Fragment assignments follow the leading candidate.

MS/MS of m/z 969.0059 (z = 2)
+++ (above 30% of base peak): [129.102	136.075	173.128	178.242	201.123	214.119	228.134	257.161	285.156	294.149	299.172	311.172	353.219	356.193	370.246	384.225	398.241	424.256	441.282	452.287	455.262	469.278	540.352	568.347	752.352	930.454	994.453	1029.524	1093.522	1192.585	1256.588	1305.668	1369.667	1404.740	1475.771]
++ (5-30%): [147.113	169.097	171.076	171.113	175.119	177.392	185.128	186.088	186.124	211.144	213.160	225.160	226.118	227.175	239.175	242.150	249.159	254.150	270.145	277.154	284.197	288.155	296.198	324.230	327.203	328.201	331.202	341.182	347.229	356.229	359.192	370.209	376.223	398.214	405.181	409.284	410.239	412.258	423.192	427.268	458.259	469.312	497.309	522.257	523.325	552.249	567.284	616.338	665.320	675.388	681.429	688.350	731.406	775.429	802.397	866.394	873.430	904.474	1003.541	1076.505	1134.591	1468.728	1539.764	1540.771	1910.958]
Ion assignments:
- y1, 147.11
- y2, 294.15
- y3, 423.19
- y4, 522.26
- y5, 665.32
- y6, 752.35
- y7, 866.39
- y9, 994.45
- y10, 1093.52
- y11, 1256.59
- y12, 1369.67
- y13, 1468.73
- y14, 1539.76
- b2, 185.13
- b3, 242.15
- b4, 299.17
- b5, 398.24
- b6, 469.28
- b7, 568.35
- b8, 681.43
- y1-18, 129.10
- y3-64, 359.19
- y3-18, 405.18
- y4-64, 458.26
- y6-64, 688.35
- y7-64, 802.40
- y8-64, 873.43
- y9-64, 930.45
- y10-64, 1029.52
- y10-17, 1076.51
- y11-64, 1192.59
- y12-64, 1305.67
- y13-64, 1404.74
- y14-64, 1475.77
- a5, 370.25
- a6, 441.28
- a7, 540.35
- internal-AGG, 186.09
- internal-GGV, 214.12
- internal-GVA, 228.13
- internal-AVL, 284.20
- internal-AGGV, 285.16
- internal-GVAV, 327.20
- internal-VLY, 376.22
- Y immonium, 136.08
- y14+i, 1540.77
Best hit: LAGGVAVLYVGANSE[+14.0157]VEM[+15.9949]K
Match confidence: 90%
Molecular formula: C85H141N21O28S; Precursor error: -0.2 ppm; Neutral mass: 1935.997 Da; Order taken from the database: L1-A2, G11-A12

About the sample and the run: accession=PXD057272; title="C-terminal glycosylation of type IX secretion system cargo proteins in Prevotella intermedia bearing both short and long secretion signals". Organism(s): Prevotella intermedia ATCC 25611 = DSM 20706. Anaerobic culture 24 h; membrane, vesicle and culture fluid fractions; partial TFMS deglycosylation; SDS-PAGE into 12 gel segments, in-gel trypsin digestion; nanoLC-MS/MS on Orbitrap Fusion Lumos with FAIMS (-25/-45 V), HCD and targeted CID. Sample details: strain: ATCC 25611; medium: brain-heart infusion and tryptic soy broth with hemin, vitamin K and cysteine; time: 24 h growth. Proteins were subjected to digestion with trypsin. Acquisition was done on Orbitrap Fusion Lumos.